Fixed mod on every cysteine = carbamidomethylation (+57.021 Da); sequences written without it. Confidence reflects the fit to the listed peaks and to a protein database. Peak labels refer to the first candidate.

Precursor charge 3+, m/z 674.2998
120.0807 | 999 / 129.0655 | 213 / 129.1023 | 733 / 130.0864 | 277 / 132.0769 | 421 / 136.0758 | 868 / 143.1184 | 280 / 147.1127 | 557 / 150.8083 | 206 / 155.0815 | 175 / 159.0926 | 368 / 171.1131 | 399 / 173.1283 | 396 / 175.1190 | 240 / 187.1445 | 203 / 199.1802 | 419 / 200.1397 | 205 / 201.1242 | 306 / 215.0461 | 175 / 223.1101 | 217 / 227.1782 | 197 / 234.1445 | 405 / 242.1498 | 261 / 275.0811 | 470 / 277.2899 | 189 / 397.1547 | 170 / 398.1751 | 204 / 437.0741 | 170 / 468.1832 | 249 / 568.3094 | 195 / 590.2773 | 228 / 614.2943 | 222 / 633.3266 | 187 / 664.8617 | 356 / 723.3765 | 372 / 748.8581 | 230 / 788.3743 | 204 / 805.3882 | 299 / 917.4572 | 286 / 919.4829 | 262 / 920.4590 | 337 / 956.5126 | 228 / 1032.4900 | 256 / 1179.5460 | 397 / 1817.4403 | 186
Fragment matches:
120.0807: F immonium
136.0758: Y immonium
129.1023: y(1)-H2O
147.1127: y(1)
275.0811: b(2)
234.1445: y(2)
1179.5460: y(11)
723.3765: y(7)
917.4572: y(9)
130.0864: y(1)-NH3
1032.4900: y(10)
748.8581: y(14)²⁺
590.2773: y(11)²⁺
398.1751: int(SYF)
What it could be:
- NCSYFAVFDGHAGDFVSK | 0.90
Calculated monoisotopic mass: 2019.8785 Da
Explained intensity: 44%
Bond coverage: 8 of 17

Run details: Sample conditions: organism: Turritopsis sp; material: cyst; treatment: mechanical injury. The enzyme used for digestion was trypsin. Precursors were fragmented using HCD; instrument: LTQ Orbitrap.